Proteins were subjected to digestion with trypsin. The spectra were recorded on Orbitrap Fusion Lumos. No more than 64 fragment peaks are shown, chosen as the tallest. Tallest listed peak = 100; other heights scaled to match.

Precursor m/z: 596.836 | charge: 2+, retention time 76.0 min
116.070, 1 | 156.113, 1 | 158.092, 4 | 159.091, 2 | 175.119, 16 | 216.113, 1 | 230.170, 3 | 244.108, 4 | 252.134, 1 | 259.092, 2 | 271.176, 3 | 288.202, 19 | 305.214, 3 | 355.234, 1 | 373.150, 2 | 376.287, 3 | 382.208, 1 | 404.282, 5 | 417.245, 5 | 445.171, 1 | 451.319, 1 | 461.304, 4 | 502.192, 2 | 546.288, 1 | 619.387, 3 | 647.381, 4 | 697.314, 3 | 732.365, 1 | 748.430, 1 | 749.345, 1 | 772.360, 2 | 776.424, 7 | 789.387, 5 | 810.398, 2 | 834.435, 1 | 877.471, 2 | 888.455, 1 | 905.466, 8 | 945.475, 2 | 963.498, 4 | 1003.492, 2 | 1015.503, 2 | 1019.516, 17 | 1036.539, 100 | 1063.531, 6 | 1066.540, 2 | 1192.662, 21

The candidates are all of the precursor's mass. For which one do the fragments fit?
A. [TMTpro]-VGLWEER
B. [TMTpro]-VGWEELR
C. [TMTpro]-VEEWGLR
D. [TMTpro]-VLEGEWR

B, [TMTpro]-VGWEELR. Matched b and y fragment ions: 5 for A, 11 for B, 5 for C and 3 for D.

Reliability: secure
Peak identities: 1192.662 = precursor+, 288.202 = y2+, 175.119 = y1+, 905.466 = b5+, 776.424 = b4+, 417.245 = y3+, 789.387 = y6+, 404.282 = b1+, 647.381 = b3+, 158.092 = y1-NH3+, 461.304 = b2+, 271.176 = y2-NH3+, 305.214 = intact tag, 376.287 = a1+, 619.387 = a3+, 159.091 = imm W, 373.150 = internal-GWE, 502.192 = internal-GWEE, 877.471 = a5+, 772.360 = y6-NH3+, 732.365 = y5+, 748.430 = a4+, 546.288 = y4+, 445.171 = internal-WEE